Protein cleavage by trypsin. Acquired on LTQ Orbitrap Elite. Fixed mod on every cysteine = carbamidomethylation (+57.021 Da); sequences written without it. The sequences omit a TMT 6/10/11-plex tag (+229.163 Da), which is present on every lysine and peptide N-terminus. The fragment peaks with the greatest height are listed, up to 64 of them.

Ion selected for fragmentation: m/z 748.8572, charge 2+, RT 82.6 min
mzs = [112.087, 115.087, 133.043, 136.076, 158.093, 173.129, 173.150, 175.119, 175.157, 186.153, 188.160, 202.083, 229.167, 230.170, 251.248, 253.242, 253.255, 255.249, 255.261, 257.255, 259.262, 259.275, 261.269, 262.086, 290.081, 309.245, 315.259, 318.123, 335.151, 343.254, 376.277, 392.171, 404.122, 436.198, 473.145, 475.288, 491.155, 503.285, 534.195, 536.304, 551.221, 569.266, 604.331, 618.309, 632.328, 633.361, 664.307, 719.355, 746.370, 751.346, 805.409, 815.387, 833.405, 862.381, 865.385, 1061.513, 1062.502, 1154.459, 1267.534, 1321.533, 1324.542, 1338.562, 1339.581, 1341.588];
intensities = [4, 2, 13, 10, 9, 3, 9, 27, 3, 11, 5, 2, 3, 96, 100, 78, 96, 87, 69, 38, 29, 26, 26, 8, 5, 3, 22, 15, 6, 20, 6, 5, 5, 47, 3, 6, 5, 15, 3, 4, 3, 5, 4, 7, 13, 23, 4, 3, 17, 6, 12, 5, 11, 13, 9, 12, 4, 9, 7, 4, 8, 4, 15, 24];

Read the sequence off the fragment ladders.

Precursor m/z = 748.8572, charge = 2+, neutral mass = 1495.700 Da.

Starting from water plus a proton (19.018), the y series reads from the C-terminus:
y1 175.119: +156.101 = R
y2 335.151: +160.032 = C(+57.02)
y3 436.198: +101.047 = T
y4 551.221: +115.023 = D
y5 664.307: +113.086 = L/I
y6 751.346: +87.039 = S
y7 865.385: +114.039 = N
y9 1154.459: +289.074 = a mass that would fit C(+57.02) + E
End of the y ladder to MH+: 342.25 = L/I with the terminal +229.16

b-ion ladder, read starting at the N-terminus, from a single proton (1.007):
b1 343.254: +342.247 = L/I with the terminal +229.16
b2 503.285: +160.031 = C(+57.02)
b3 632.328: +129.043 = E
b4 746.370: +114.042 = N
b5 833.405: +87.035 = S
b7 1061.513: +228.108 = a mass that would fit D + L/I, or E + V, or M + P
From the last b ion to the whole peptide (MH+ - H2O): 417.18 = an open gap

Peptide match LCENSLDTCR; calc. mass 1495.696 Da. The masses do not tell L from I, so that choice is not read from the ladders.

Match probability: 99%
What each peak is:
112.087,imm(R-NH3)
133.043,imm(C(cam))
158.093,y1-NH3
175.119,y1
230.170,whole tag
315.259,a1
318.123,y2-NH3
335.151,y2
343.254,b1
404.122,internal CEN
436.198,y3
475.288,a2
491.155,internal CENS
503.285,b2
534.195,y4-NH3
551.221,y4
604.331,a3
632.328,b3
664.307,y5
746.370,b4
751.346,y6
805.409,a5
815.387,b5-H2O
833.405,b5
865.385,y7
1061.513,b7
1154.459,y9